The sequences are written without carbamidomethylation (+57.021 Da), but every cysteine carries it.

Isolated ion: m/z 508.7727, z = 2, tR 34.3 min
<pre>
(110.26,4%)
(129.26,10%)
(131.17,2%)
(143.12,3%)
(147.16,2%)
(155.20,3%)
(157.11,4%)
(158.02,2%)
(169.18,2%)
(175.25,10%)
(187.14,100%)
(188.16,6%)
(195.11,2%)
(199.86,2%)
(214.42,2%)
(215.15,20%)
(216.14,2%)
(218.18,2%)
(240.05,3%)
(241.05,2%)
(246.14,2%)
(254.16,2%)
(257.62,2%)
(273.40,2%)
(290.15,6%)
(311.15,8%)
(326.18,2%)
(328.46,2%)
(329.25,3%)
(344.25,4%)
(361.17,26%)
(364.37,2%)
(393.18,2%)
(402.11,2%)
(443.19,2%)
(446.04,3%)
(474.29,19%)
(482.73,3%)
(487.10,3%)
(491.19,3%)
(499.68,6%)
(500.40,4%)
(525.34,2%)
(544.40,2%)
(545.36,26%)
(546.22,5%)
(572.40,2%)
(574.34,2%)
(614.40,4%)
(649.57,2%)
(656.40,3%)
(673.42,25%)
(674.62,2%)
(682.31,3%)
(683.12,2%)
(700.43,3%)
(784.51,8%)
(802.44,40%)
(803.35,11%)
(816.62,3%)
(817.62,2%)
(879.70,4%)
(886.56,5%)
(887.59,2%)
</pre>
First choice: TIEQAIADR
Certainty: very strong, 99%
Runners-up: none
Precursor error: +1.0 ppm
Share of listed intensity explained: 69%
Bond coverage: 7 of 8
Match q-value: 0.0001
Neutral mass: 1015.531 Da
Order taken from the database: T1-I2
Marked peaks:
<pre>
(110.26,4%) ?
(129.26,10%) ?
(131.17,2%) ?
(143.12,3%) ?
(147.16,2%) ?
(155.20,3%) ?
(157.11,4%) y1-H2O+
(158.02,2%) ?
(169.18,2%) ?
(175.25,10%) y1+
(187.14,100%) a2+
(188.16,6%) ?
(195.11,2%) ?
(199.86,2%) ?
(214.42,2%) ?
(215.15,20%) b2+
(216.14,2%) ?
(218.18,2%) ?
(240.05,3%) ?
(241.05,2%) ?
(246.14,2%) ?
(254.16,2%) ?
(257.62,2%) ?
(273.40,2%) ?
(290.15,6%) y2+
(311.15,8%) ?
(326.18,2%) b3-H2O+
(328.46,2%) ?
(329.25,3%) ?
(344.25,4%) b3+
(361.17,26%) y3+
(364.37,2%) ?
(393.18,2%) ?
(402.11,2%) ?
(443.19,2%) ?
(446.04,3%) ?
(474.29,19%) y4+
(482.73,3%) ?
(487.10,3%) ?
(491.19,3%) ?
(499.68,6%) ?
(500.40,4%) ?
(525.34,2%) b5-H2O+
(544.40,2%) ?
(545.36,26%) y5+
(546.22,5%) y5+ isotope
(572.40,2%) ?
(574.34,2%) ?
(614.40,4%) ?
(649.57,2%) ?
(656.40,3%) ?
(673.42,25%) y6+
(674.62,2%) y6+ isotope
(682.31,3%) ?
(683.12,2%) ?
(700.43,3%) ?
(784.51,8%) y7-H2O+
(802.44,40%) y7+
(803.35,11%) y7+ isotope
(816.62,3%) ?
(817.62,2%) ?
(879.70,4%) ?
(886.56,5%) ?
(887.59,2%) ?
</pre>

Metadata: Sample: Methylorubrum extorquens PA1. The proteins were cleaved with trypsin. Precursors were fragmented using HCD; instrument: Orbitrap Fusion. Fragment m/z values are accurate only to about 0.5.